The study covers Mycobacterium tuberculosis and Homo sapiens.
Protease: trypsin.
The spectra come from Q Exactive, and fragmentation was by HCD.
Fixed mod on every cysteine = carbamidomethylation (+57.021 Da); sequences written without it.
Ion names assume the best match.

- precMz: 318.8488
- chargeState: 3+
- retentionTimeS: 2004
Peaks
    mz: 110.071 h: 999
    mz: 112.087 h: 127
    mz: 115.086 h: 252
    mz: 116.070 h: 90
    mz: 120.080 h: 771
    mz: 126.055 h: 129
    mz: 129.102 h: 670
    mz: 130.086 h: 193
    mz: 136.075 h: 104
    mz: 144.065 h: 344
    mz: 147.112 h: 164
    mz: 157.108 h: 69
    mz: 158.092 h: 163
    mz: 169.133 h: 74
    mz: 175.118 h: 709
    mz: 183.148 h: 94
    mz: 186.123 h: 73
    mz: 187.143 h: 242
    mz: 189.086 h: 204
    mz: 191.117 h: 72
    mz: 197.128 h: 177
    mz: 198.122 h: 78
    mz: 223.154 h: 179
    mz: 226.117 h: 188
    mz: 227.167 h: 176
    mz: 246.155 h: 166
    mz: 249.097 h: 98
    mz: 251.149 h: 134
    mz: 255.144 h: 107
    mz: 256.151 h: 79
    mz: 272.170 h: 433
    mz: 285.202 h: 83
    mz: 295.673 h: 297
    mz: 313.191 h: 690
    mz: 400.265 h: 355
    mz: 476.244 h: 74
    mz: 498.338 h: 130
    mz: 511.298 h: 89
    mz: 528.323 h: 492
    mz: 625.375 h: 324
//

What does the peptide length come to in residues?
8 residues long.

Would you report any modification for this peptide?
None.

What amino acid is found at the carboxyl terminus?
It is arginine (R).

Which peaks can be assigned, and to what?
imm. R-NH3 112.087 | y1-H2O 157.108 | y1-NH3 158.092 | y1 175.118 | a2 189.086 | y2-NH3 255.144 | y4-NH3++ 256.151 | y2 272.170 | y5++ 313.191 | y3 400.265 | y4-NH3 511.298 | y4 528.323 | y5 625.375

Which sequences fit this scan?
DTLPQKPR [99%]

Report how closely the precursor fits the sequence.
The expected m/z is 318.8504, making the error -5.1 ppm.

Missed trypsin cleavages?
Missed sites: 0.